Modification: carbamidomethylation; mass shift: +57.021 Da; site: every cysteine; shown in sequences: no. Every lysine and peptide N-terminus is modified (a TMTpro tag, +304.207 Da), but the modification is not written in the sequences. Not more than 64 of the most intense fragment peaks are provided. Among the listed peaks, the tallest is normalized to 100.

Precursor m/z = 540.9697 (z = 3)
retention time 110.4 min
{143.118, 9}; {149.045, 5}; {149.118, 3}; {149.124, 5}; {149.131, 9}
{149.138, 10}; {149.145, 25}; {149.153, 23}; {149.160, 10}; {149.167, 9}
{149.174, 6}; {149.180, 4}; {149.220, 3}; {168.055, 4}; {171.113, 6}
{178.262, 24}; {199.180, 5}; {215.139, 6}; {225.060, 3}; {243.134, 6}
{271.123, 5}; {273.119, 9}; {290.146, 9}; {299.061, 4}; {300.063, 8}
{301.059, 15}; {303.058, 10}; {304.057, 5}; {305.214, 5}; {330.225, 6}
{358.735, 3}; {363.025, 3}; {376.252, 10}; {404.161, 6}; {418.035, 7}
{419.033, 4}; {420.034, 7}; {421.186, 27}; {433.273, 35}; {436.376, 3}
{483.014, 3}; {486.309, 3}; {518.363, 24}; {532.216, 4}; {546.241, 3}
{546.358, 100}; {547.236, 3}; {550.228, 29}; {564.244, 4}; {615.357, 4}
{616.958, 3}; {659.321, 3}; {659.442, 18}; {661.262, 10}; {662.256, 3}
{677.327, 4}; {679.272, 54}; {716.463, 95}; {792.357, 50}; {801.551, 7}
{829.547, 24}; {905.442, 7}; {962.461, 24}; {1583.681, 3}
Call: AGLLGLLEEMRD
Probability: 0.99
Not ruled out: none in contention
Modified residues: only the fixed ones
Formula: C64[13C]7H122N16[15N]2O22S
Error: -0.3 ppm
Matched intensity: 68%
Bonds covered: 10 of 11
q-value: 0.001
Precursor neutral mass: 1619.887 Da
Specificity: one end was not made by the enzyme
Order not fixed by the main ion series: R11-D12
Annotated peaks:
mz,ion
143.118,GL-CO internal
171.113,GL internal
215.139,LE-CO internal
243.134,LE internal
273.119,y2-NH3
290.146,y2
305.214,whole tag
376.252,b1
404.161,y3-NH3
421.186,y3
433.273,b2
518.363,a3
532.216,y4-H2O
546.358,b3
550.228,y4
659.442,b4
661.262,y5-H2O
679.272,y5
716.463,b5
792.357,y6
801.551,a6
829.547,b6
905.442,y7
962.461,y8

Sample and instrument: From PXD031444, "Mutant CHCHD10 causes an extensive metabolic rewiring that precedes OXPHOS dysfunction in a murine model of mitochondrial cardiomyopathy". The sample was obtained from Mus musculus. Recorded for this sample: material: heart. Proteins were subjected to digestion with trypsin. The measurements used Orbitrap Fusion Lumos as the mass spectrometer and HCD for fragmentation.